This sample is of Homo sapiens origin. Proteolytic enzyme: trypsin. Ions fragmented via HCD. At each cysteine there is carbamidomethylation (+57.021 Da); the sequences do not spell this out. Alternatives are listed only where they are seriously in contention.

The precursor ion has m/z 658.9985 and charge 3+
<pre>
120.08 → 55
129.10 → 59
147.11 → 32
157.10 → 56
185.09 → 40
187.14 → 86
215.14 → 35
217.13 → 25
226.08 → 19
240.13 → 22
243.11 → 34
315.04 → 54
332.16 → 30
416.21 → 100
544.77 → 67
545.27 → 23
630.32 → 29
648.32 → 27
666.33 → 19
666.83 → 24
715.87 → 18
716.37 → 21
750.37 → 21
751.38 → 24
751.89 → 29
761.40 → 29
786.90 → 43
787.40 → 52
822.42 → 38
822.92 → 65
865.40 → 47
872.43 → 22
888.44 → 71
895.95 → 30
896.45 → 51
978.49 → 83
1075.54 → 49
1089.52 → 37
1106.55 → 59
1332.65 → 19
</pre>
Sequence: SPFAAAVGQ(+0.98)EKPVFEPGDK
Estimated confidence: very strong, 99%
Modifications: deamidation on Q9
Precursor error: +0.1 ppm
From protein: Protein KRI1 homolog (KRI1, Q8N9T8)
Order not shown by the fragments: S1-P2, G8-K11, P12-F14, P16-D18
Labelled peaks:
y4: 416.21
y8: 888.44
y16^2+ 13C: 822.92
y1-18: 129.10
a2: 157.10
immonium F: 120.08
y15^2+ 13C: 787.40
y17^2+ 13C: 896.45
y15^2+: 786.90
b2: 185.09
y16^2+: 822.42
y1: 147.11
b3: 332.16
y17^2+: 895.95
y14^2+ 13C: 751.89
y14^2+: 751.38
y12^2+ 13C: 666.83
b6: 545.27
b14^2+ 13C: 716.37
y12^2+: 666.33
b14^2+: 715.87